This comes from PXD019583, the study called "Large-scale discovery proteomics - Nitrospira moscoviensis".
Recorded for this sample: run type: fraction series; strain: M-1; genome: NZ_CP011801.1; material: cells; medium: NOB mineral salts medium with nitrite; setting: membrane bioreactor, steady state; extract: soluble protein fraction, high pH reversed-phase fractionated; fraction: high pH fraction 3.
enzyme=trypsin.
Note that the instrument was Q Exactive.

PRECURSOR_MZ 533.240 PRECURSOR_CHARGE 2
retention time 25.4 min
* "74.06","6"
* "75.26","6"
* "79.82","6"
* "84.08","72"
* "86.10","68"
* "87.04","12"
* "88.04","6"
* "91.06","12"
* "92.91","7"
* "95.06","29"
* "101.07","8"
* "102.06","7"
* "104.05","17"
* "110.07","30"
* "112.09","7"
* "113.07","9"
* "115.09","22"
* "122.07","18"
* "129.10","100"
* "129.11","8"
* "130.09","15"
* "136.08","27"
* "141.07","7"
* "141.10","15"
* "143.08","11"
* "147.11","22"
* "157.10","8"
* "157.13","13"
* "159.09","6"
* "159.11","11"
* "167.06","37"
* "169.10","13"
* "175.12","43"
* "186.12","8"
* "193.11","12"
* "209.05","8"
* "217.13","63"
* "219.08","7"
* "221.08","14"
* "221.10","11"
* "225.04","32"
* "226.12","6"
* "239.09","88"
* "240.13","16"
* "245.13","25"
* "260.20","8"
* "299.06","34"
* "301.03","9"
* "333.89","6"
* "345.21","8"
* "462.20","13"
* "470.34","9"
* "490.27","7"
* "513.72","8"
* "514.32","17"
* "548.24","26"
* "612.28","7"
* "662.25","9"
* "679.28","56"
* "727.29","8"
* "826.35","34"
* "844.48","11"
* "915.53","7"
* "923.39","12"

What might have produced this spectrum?
AAPFMSNGDR
Probability: 99%

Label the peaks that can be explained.
| m/z | ion |
|---|---|
| 175.12 | y1 |
| 548.24 | y5 |
| 679.28 | y6 |
| 826.35 | y7 |
| 462.20 | y8++ |
| 143.08 | b2 |
| 240.13 | b3 |
| 662.25 | y6-NH3 |
| 115.09 | a2 |
| 88.04 | Imm-D |
| 104.05 | Imm-M |
| 112.09 | Imm-R-NH3 |

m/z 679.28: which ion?
What appears at m/z 679.28 is y6, namely the last 6 residues (MSNGDR), charge 1+.

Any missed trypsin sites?
None.